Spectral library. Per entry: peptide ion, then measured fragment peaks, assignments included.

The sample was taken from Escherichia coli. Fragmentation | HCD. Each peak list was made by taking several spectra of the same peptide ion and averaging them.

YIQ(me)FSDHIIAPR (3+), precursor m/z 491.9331
102.0553,2.6
104.0533,1.8
110.0716,19.9 <Imm-H>
112.0872,1.4 <Imm-R-NH3>
115.0867,1.6
119.0493,4.5
120.0810,13.0 <Imm-F>
129.0660,1.0
129.1024,5.3
130.0864,2.1
136.0757,100.0 <Imm-Y>
145.1335,2.5
146.0599,4.4
147.0439,2.5
147.1128,4.9
158.0922,2.3 <y1-NH3>
174.0549,4.2
175.1189,15.2 <y1>
183.1492,3.0
185.1647,1.1
193.1084,2.3
199.1804,1.5
201.1231,6.2
203.1178,1.7
207.1124,2.8
211.1441,2.8
218.1522,1.4
223.1551,2.1 <int(HI-CO)>
225.0979,1.4 <int(DH-CO)>
229.1181,3.4
230.1288,6.8
231.1121,9.4
239.1386,1.2
246.1809,2.3
248.1392,8.2
249.1594,9.6 <a2>
251.1495,4.6 <int(HI)>
253.0931,2.0 <int(DH)>
255.1450,9.9 <y2-NH3>
256.1652,3.5 <int(IQ(me))>
258.1236,4.1
259.1074,2.1
263.1752,53.2
269.1067,5.4
272.1716,13.0 <y2>
276.1348,2.0
291.1700,4.5
300.1552,2.2
322.1146,1.6 <int(SDH-H2O)>
326.1821,2.1 <y3-NH3>
340.1248,4.3 <int(SDH)>
343.1551,4.6
343.2088,25.5 <y3>
345.1539,1.3
353.7211,6.9 <y6^2>
359.2654,1.2
366.1767,1.1 <int(DHI)>
371.1929,1.8
411.2336,2.2 <y7^2>
453.2092,2.1 <b7^2>
454.7502,4.3 <y8^2>
456.2924,43.9 <y4>
459.1974,1.8
460.1813,6.2
474.2141,3.9
487.1934,3.1 <int(FSDH)>
528.2849,6.1 <y9^2>
566.2927,1.4 <b4>
569.3766,21.0 <y5>
570.2290,7.9
574.3035,1.3
574.7986,2.5
583.3086,11.9
583.3906,4.6
583.8035,18.4
587.3752,1.8
590.8120,6.0 <y10-NH3^2>
592.3136,1.5
597.2407,2.7
598.2252,13.5
600.2776,1.5
615.2504,1.6
683.3127,2.7
706.4348,15.0 <y6>
710.3250,1.4
711.3089,4.2
720.4487,3.8
729.4502,2.5
821.4611,4.3 <y7>
824.3952,2.4
895.4301,1.2
908.4947,13.7 <y8>
922.5097,3.2
1055.5624,4.7 <y9>
Confidence: 0.99

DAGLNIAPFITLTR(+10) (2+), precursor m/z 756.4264
90.0947,34.9
101.0710,24.3
102.0550,18.6
110.0712,37.8
115.0865,10.8
116.0705,11.3
120.0806,64.5 <Imm-F>
127.0863,11.8
129.1020,35.5
130.0860,11.9
136.0753,47.9
137.1161,29.8
141.0655,11.4
141.1018,13.9
143.1175,42.3
147.1123,16.3
155.0811,12.4
155.1175,11.5
155.1265,11.7
158.0919,22.5
159.0760,40.8 <a2>
167.0811,11.9
167.0923,12.7
169.0967,16.7
169.1330,18.7
171.0760,16.6
171.1123,30.5
175.1185,56.2
183.1124,24.4
183.1488,19.2
185.0553,11.5
185.0917,17.8
185.1270,50.2 <y1>
185.1643,40.2
187.0708,73.4 <b2>
187.1072,34.7
187.1436,23.9
193.0967,24.6
195.0760,17.7
197.1279,25.9
199.0708,13.1
199.1800,17.9
200.1388,23.6
201.1228,36.8
211.1435,14.9
212.1023,16.4
213.0864,23.1
213.1591,12.2
215.1021,14.8
217.0812,11.0
217.1330,20.7
224.1386,33.2
227.1747,11.2
229.1177,26.0
229.1288,10.4
242.1491,15.3 <int(AGL)>
243.1332,13.3
244.0920,100.0 <b3>
245.1277,34.1
246.1552,12.4
251.1494,12.0
252.1793,14.6
270.1076,11.1
270.1438,11.3
280.1644,14.7
282.1803,10.8 <int(IAP)>
285.1549,17.2 <int(GLN)>
298.1388,16.1
300.1544,18.2
311.1702,16.8
312.1544,16.6
316.1652,11.2 <int(APF)>
326.1701,13.7
329.1808,14.8 <a4>
357.1752,16.0 <b4>
358.2110,15.0 <int(PFI)>
374.2134,72.2
426.1971,20.0
441.2486,14.8
454.1919,15.5 <b5-NH3>
466.2283,10.6
489.2402,69.2
500.3049,11.4 <y4>
557.2553,26.5
585.2489,11.5
602.3242,50.4
670.3379,18.7
715.4077,25.7
769.4085,20.7
797.4017,14.9
806.5103,18.3
830.4355,13.0
854.4966,18.5
857.5116,95.0 <y7>
917.4655,10.5
928.5464,75.0 <y8>
1016.5330,10.9
1041.6313,21.6 <y9>
1131.5594,17.2
1155.6740,28.2 <y10>
Confidence: 0.99

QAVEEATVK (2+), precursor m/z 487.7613
127.0504,7.6
127.0865,1.8
129.0270,2.1
129.1025,100.0 <y1-H2O>
129.1838,1.9
130.0865,14.6 <y1-NH3>
141.1024,2.0
143.1177,2.0
145.0609,2.5
147.1130,17.2 <y1>
154.0978,3.4
155.0816,5.4
169.0974,1.6
172.1087,3.4 <a2>
173.0556,3.3
175.1189,3.3
182.0923,4.9 <b2-H2O>
183.0769,1.9 <b2-NH3>
183.1491,4.5
186.1239,11.0
187.0718,1.9
187.1075,4.4
197.1290,2.3
198.1248,1.4
200.1039,1.7 <b2>
201.1227,4.0 <y4-NH3^2>
204.1343,40.6
209.0924,2.3
210.1607,1.7
215.1387,5.5
225.1233,3.0
226.1184,14.8
229.1181,10.0
243.1335,6.1
244.1300,4.6
244.1658,1.8
246.1814,3.9 <y2>
254.1506,3.4
262.1403,1.3
265.1295,2.1
281.1590,1.3 <b3-H2O>
282.1452,2.6 <b3-NH3>
283.1400,12.3
300.1568,1.3
301.1501,4.0
303.2142,2.0
315.1661,15.4
333.1761,10.8
339.2042,1.3
342.2022,3.7
347.2302,2.3 <y3>
354.2151,1.6
358.1618,1.4
364.1986,1.4
365.1911,1.4
372.1770,1.6
372.2252,2.0
382.2085,10.9
383.2041,1.5
393.2260,4.5
395.1583,2.0
400.2194,12.1
401.7362,8.4
412.1829,2.3
413.1707,2.1
418.2672,3.9 <y4>
423.1949,2.4
430.1953,1.8
446.2609,14.3
448.2472,1.9
459.2519,1.9
469.7500,2.2
471.2433,2.0
478.7577,9.3 <precursor-H2O^2>
483.2589,1.3
512.2383,1.5
529.2621,3.9
539.2492,2.1 <b5-H2O>
547.3066,4.4 <y5>
557.2944,8.4
575.3036,23.8
599.3458,1.5
610.2815,3.2 <b6-H2O>
611.2949,2.1 <b6-H2O isotope>
620.2918,1.7
624.3371,1.4
642.3467,3.5
656.3679,1.7
658.3395,3.9 <y6-H2O>
667.3127,1.4
674.3721,29.9
676.3508,9.2 <y6>
693.3198,3.1
711.3253,2.1 <b7-H2O>
714.3571,1.7
748.3623,1.6
775.4199,4.8 <y7>
776.4128,2.5 <y7 isotope>
802.4639,3.5
846.4537,1.6 <y8>
Confidence: 0.99